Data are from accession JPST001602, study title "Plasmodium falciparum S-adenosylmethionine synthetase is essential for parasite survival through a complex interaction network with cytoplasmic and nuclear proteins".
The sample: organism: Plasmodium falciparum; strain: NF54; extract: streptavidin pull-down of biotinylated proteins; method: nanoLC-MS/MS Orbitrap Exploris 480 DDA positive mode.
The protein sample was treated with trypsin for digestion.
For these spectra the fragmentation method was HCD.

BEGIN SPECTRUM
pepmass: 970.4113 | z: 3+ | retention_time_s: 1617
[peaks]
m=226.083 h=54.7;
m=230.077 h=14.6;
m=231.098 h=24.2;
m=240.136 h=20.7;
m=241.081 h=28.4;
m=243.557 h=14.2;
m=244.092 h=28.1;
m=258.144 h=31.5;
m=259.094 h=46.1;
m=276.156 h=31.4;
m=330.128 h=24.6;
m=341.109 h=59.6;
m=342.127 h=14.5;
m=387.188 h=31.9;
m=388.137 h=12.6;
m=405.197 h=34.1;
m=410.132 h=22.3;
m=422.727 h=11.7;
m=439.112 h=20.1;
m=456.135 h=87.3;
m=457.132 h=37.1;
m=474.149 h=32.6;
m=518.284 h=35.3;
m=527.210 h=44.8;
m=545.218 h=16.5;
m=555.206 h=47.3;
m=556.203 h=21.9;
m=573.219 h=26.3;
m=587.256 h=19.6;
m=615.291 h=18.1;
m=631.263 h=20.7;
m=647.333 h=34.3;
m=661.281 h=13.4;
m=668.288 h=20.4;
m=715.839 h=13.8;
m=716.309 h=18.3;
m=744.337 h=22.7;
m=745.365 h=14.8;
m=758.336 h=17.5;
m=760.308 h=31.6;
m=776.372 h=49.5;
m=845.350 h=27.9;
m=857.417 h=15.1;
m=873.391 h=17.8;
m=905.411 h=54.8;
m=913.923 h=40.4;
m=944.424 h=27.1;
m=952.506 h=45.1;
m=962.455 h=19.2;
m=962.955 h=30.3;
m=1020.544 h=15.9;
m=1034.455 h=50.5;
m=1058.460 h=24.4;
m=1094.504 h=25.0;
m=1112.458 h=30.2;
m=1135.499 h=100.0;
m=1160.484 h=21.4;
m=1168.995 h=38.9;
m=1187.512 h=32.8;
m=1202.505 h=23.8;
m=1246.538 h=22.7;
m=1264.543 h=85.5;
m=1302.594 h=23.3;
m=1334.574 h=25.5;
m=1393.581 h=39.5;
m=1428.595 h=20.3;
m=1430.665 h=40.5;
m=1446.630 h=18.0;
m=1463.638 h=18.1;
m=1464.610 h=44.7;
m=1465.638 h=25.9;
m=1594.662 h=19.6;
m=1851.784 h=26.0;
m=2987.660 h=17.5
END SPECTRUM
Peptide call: ENDDVLDEKEEEAEETEEEELEEK (prob. 0.99)
Chemical formula: C117H181N27O59
Calculated monoisotopic mass: 2908.1993 Da
Measured neutral mass: 2908.212 Da
Order not shown by the fragments: E1-N2, D7-K9, E23-K24
Annotation:
226.083	b2-H2O
230.077	internal-ND
231.098	internal-ET
241.081	internal-EE-H2O
244.092	b2
258.144	y2-H2O
259.094	internal-EE
276.156	y2
330.128	internal-DDV
341.109	b3-H2O
387.188	y3-H2O
388.137	internal-EEE
405.197	y3
456.135	b4-H2O
474.149	b4
518.284	y4
545.218	a5
555.206	b5-H2O
573.219	b5
647.333	y5
668.288	b6-H2O
776.372	y6
905.411	y7
1034.455	y8
1058.460	b9
1112.458	y18²⁺
1135.499	y9
1160.484	y19-NH3²⁺
1168.995	y19²⁺
1187.512	b10
1246.538	y10-H2O
1264.543	y10
1393.581	y11
1446.630	y12-H2O
1464.610	y12
1851.784	y15